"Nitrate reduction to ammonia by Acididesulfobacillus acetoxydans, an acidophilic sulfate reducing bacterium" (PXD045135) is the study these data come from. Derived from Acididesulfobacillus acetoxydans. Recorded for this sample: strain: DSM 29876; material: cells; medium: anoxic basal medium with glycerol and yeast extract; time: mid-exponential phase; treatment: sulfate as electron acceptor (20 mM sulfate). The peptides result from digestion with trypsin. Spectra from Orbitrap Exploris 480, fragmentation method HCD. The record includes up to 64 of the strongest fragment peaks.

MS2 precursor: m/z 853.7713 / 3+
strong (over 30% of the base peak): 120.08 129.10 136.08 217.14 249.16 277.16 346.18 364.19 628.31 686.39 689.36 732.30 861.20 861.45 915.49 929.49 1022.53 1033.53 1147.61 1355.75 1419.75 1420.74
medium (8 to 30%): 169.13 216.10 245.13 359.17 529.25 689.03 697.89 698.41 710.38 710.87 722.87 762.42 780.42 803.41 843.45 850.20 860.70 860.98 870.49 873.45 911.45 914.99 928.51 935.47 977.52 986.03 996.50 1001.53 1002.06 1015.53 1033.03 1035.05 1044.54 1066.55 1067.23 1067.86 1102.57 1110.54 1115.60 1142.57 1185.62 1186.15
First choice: LYSMPFNTSVPVLYYNKTM[+15.9949]FK, probability 0.90
Modified residues: oxidation on M19
Chemical formula: C121H179N25O32S2
Monoisotopic mass: 2558.2589 Da
Mass error: +12.9 ppm
Share of listed intensity explained: 35%
Backbone bonds with an ion: 6 of 20
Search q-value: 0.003
Protein: Bacterial extracellular solute-binding protein (DEACI_1310, A0A8S0XVX2)
Neutral mass: 2558.292 Da
Residues the ladder does not order: L1-Y2, P5-T8, S9-V10, P11-L13, Y14-K21
Assigned peaks: 1110.54 y8, 1419.75 y11 +PVL, 710.38 y11++, 803.41 y13++ +SV, 1033.03 y17++, 277.16 b2 +LY, 364.19 b3 +S, 129.10 y1-H2O, 1355.75 y11-CH4SO, 346.18 b3-H2O, 249.16 a2, 359.17 int PFN, 120.08 immonium F, 136.08 immonium Y, 710.87 y11++ isotope